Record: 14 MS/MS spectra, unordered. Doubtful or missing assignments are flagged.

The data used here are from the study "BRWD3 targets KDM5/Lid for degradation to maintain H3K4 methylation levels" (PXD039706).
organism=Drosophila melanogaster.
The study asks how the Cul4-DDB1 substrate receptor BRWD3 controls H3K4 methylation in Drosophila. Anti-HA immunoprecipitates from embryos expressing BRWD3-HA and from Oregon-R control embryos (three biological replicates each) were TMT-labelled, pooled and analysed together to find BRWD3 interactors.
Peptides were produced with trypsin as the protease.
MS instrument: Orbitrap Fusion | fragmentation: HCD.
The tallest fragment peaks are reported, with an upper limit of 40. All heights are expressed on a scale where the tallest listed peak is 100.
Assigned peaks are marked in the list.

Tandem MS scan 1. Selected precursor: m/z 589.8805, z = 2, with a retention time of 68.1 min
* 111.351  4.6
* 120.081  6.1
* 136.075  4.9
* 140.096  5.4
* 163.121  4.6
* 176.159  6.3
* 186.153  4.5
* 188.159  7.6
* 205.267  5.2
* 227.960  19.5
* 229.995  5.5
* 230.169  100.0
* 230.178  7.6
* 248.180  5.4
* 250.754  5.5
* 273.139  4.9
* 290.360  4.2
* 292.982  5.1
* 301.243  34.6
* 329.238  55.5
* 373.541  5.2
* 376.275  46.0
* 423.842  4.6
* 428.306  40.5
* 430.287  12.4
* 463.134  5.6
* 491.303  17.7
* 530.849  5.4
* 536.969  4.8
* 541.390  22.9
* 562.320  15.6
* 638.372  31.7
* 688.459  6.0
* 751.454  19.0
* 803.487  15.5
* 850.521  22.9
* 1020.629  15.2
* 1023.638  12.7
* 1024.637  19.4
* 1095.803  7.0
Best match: unidentified

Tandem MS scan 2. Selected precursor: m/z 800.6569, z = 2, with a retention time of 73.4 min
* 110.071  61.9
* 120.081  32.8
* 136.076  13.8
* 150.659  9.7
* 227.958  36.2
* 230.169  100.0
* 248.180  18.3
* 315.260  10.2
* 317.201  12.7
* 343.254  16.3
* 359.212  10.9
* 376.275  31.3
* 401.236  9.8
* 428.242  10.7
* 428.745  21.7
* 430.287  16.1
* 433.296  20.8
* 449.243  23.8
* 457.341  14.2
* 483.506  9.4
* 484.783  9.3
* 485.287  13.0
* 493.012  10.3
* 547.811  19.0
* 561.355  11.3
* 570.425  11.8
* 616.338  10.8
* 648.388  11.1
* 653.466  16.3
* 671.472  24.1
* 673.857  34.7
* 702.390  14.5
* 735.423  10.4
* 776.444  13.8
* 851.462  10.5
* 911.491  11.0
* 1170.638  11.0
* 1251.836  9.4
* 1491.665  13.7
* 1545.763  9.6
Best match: unidentified

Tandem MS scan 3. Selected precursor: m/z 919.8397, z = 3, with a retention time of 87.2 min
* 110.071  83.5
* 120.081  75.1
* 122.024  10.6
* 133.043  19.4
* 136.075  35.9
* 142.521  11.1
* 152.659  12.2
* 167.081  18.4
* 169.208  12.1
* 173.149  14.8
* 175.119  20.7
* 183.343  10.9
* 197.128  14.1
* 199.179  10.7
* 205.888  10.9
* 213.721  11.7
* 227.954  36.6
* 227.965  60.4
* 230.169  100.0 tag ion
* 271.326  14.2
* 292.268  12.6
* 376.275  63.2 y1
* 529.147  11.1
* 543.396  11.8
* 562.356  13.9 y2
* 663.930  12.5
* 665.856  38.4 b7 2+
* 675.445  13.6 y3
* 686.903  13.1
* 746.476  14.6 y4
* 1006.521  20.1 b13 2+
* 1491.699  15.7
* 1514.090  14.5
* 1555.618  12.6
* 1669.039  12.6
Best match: (+229.16)-EQQENK(+229.16)DPLNELDALWK(+229.16), 90%

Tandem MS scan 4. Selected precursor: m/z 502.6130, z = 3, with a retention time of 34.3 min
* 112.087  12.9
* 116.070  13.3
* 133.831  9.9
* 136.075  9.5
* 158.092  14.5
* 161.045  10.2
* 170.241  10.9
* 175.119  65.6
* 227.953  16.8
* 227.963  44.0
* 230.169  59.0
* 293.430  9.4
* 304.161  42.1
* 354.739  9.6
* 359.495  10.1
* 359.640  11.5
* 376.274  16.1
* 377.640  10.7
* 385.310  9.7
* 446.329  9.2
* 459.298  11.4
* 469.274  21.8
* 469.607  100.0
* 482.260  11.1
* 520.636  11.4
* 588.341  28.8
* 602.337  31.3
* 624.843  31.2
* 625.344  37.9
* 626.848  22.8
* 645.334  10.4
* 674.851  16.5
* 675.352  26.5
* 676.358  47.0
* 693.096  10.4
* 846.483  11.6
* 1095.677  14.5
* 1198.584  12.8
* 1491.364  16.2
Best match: none found

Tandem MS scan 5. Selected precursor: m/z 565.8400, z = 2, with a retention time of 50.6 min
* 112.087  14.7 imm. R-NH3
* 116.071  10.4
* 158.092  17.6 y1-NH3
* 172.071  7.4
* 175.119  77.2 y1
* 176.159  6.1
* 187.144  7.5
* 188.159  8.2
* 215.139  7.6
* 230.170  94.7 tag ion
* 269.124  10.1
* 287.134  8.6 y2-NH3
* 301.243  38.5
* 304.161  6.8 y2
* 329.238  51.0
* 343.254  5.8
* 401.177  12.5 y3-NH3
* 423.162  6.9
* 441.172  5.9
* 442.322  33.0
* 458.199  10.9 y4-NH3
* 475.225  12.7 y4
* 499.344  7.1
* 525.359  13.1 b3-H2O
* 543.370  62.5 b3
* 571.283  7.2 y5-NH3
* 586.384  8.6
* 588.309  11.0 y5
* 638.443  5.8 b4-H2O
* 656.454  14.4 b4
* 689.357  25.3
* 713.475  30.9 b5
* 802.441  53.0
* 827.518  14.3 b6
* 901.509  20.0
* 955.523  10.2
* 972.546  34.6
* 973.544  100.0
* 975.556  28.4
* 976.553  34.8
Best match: (+229.16)-TLVIGNER, 80%; else none of these, 20%

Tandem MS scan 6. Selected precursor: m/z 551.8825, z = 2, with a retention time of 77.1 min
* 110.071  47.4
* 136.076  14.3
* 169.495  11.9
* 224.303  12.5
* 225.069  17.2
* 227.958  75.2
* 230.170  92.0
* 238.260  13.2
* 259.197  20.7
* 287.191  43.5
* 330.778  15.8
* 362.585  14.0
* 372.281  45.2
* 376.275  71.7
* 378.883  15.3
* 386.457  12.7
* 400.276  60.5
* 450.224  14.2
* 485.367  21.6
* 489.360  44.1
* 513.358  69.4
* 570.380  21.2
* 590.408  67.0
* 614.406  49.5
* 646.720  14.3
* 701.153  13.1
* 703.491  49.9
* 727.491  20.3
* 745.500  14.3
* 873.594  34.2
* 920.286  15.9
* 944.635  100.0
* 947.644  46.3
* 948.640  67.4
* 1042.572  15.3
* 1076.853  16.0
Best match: none found

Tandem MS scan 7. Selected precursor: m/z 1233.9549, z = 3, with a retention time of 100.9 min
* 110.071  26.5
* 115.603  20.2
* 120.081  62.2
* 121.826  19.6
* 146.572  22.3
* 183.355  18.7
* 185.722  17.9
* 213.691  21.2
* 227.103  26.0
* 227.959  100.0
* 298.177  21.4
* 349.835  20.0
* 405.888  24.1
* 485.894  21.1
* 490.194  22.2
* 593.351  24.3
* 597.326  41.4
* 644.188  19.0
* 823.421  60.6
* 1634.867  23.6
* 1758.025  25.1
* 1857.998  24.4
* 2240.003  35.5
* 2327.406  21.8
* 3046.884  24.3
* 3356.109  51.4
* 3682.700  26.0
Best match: no peptide assigned

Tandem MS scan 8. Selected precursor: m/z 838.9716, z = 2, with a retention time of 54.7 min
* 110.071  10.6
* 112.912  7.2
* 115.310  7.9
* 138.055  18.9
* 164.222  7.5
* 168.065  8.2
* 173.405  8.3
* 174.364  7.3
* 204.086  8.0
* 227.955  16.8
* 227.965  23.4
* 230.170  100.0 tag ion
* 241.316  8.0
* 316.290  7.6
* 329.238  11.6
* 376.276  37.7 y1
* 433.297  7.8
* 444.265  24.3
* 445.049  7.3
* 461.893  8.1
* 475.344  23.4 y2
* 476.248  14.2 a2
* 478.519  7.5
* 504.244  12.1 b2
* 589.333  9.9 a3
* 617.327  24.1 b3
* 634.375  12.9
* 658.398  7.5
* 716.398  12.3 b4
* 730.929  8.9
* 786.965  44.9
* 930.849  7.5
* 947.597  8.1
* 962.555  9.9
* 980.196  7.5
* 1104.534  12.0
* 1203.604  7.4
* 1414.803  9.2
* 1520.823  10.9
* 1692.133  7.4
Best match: (+229.16)-NC(+57.02)LVGSENVVK(+229.16), 75%; else none of these, 25%

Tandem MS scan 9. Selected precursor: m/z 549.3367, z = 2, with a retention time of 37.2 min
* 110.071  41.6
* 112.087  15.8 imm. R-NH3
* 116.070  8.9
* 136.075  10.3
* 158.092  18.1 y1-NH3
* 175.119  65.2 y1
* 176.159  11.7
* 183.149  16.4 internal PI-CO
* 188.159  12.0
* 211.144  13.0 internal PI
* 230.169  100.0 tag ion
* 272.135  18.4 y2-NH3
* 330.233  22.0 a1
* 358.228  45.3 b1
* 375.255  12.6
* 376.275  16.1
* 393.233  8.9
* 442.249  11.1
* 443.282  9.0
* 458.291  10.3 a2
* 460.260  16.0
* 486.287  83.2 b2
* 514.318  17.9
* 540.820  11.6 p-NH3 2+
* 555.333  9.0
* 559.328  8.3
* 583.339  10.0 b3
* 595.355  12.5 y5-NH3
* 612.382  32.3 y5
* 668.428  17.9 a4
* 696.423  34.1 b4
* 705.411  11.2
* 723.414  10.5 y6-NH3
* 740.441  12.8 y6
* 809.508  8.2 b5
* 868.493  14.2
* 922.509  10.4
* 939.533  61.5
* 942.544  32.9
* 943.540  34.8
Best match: (+229.16)-QQPIINR, 95%

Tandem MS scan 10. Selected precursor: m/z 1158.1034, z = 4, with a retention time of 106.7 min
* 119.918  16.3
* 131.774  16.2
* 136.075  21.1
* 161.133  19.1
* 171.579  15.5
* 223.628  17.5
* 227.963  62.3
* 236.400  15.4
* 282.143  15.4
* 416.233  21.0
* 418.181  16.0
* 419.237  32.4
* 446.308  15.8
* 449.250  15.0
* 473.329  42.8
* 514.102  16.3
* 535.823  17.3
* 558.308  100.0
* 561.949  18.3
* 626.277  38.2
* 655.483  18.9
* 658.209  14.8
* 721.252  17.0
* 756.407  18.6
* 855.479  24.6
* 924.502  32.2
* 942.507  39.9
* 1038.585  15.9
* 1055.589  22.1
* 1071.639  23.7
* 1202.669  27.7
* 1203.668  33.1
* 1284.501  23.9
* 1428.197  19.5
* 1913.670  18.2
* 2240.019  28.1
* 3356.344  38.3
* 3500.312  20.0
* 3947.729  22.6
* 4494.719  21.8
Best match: no peptide assigned

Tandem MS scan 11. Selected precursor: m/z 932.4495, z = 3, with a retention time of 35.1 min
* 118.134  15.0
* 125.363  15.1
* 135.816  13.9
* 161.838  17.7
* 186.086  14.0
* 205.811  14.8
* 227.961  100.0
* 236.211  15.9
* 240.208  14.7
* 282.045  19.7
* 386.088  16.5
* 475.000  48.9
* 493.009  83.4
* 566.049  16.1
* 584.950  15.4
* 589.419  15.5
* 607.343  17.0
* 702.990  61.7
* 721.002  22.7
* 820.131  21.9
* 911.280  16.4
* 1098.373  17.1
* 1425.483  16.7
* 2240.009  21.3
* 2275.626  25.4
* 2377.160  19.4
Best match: no reliable match

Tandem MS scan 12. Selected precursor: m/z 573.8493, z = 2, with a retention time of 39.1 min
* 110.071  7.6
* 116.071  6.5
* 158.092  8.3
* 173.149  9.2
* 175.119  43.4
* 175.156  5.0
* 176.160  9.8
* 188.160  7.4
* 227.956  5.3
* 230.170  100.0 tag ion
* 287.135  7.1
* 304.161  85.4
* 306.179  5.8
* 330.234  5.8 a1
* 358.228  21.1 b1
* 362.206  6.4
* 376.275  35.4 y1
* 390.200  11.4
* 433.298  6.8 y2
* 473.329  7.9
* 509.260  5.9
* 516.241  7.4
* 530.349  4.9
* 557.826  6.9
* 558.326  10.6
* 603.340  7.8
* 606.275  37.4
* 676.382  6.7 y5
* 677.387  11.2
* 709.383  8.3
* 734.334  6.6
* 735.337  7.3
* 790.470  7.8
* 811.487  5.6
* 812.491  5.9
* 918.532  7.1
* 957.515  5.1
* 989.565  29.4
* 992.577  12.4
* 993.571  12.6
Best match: (+229.16)-QIGGEGK(+229.16), 75%; else none of these, 25%

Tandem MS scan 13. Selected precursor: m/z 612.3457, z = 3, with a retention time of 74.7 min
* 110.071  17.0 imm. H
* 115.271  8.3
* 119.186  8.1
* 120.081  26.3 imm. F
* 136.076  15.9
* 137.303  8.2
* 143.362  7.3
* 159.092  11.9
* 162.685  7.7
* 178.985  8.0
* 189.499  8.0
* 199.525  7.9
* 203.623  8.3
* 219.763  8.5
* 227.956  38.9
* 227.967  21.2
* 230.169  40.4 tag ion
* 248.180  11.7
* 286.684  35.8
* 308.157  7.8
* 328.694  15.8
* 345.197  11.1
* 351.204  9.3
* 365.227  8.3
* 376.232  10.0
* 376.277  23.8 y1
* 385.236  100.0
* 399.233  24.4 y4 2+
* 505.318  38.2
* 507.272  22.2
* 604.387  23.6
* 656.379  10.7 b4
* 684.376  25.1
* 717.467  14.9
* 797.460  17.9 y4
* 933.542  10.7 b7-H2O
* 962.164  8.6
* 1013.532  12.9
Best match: (+229.16)-ELSPPPTSFHHK(+229.16), 30%; else none of these, 70%

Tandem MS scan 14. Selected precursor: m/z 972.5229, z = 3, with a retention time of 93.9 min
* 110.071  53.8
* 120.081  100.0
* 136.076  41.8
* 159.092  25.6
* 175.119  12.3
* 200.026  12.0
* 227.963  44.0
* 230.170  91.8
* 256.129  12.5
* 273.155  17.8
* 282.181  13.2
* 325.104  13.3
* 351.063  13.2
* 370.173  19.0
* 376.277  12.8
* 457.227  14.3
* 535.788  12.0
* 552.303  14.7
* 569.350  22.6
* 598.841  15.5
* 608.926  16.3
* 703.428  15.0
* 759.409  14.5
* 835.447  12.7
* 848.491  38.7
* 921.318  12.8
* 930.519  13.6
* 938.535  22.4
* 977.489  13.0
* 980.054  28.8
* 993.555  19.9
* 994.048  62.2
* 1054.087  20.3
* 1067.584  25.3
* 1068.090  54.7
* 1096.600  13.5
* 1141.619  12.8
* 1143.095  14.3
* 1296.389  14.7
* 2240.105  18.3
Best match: unassigned